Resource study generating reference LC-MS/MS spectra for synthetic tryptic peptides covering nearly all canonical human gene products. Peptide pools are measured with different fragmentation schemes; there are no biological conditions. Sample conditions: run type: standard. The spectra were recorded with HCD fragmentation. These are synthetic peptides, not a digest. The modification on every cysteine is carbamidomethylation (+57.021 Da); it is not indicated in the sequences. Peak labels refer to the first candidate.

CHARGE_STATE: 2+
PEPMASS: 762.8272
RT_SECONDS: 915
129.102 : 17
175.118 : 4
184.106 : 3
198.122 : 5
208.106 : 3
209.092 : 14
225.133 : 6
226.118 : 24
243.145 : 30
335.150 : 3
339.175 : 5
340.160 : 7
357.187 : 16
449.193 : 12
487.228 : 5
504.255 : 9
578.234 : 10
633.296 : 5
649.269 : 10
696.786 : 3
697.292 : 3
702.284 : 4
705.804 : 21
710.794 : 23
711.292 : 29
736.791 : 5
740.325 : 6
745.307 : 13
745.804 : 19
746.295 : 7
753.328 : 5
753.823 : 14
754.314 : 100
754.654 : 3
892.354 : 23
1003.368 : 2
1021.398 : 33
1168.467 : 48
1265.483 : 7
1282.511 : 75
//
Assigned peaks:
- y1 +R, 175.118
- y2 +C, 335.150
- y3 +N, 449.193
- y4 +E, 578.234
- y5 +A, 649.269
- y7 +EN, 892.354
- y8 +E, 1021.398
- y9 +F, 1168.467
- y10 +N, 1282.511
- y11++ +K, 705.804
- b2 +NK, 243.145
- b3 +N, 357.187
- b4 +F, 504.255
- b5 +E, 633.296
- y6-NH3, 746.295
- y10-NH3, 1265.483
- y11-NH3++, 697.292
- b2-H2O, 225.133
- b2-NH3, 226.118
- b3-H2O, 339.175
- b3-NH3, 340.160
- b4-NH3, 487.228
- b6-NH3, 745.307
- parent-H2O++, 753.823
- parent-NH3++, 754.314
Proposed sequence: NKNFEENAENCR (confidence 99%)
Mods: only the fixed ones | Monoisotopic mass: 1523.6423 Da | Share of listed intensity explained: 78% | Bond coverage: 10 of 11 | Measured neutral mass: 1523.640 Da